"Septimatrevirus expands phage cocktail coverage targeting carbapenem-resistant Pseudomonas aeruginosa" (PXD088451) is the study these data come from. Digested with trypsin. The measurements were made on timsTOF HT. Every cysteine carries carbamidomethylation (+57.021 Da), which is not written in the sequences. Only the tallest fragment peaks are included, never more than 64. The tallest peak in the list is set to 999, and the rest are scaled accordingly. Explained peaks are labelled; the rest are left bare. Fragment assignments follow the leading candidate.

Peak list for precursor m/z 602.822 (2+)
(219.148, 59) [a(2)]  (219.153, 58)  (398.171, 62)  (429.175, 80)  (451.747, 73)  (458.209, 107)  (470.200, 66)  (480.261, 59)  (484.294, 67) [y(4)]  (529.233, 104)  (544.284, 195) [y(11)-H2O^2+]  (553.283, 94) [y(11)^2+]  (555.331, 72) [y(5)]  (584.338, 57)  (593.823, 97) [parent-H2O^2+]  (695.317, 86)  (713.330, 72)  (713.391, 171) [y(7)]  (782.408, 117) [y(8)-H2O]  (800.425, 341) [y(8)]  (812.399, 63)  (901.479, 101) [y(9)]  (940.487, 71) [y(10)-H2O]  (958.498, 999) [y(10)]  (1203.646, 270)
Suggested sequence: VFGTSGTAHTVK
Match confidence: confident
Alternative assignments: none in contention
PTMs: none; Chemical formula: C53H85N15O17; Calculated mass: 1203.6248 Da; Intensity explained: 67%; Order taken from the database: G6-T7, H9-K12